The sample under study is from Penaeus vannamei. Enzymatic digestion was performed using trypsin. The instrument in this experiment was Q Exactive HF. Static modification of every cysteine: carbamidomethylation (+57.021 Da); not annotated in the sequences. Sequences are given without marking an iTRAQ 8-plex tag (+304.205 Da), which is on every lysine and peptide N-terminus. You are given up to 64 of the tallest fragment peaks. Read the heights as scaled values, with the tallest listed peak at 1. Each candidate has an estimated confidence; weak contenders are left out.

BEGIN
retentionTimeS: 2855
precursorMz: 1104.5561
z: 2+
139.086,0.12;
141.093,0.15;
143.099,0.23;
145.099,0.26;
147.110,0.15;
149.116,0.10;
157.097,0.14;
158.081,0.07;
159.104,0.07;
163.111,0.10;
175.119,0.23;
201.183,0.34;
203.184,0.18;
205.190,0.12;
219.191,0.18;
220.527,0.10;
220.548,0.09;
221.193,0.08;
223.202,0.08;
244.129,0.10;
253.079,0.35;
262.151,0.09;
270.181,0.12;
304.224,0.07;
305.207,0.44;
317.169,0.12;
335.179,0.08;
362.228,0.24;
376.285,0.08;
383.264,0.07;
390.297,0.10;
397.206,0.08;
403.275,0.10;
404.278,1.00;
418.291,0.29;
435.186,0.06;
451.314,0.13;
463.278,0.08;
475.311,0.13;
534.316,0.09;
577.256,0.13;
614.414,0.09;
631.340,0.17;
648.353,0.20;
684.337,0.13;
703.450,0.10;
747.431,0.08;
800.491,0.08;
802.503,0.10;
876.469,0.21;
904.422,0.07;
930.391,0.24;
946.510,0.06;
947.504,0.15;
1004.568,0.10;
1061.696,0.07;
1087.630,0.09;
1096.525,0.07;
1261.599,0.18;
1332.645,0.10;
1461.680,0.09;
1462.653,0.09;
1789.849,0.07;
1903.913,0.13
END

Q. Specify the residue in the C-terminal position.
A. R (arginine).

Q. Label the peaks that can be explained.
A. 175.12: y1+ +R | 262.15: y2+ +S | 577.26: y5+ +GEE | 1261.60: y11+ | 1332.65: y12+ +A | 1461.68: y13+ +E | 362.23: b1+ +G | 463.28: b2+ +T | 534.32: b3+ +A | 648.35: b4+ +N | 747.43: b5+ +V | 876.47: b6+ +E | 947.50: b7+ +A | 631.34: b4-NH3+ | 397.21: internal-VEAP

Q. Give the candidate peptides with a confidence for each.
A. GTANVEAPLTMIEGEESR (99%)

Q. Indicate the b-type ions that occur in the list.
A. b1, b2, b3, b4, b5, b6 and b7.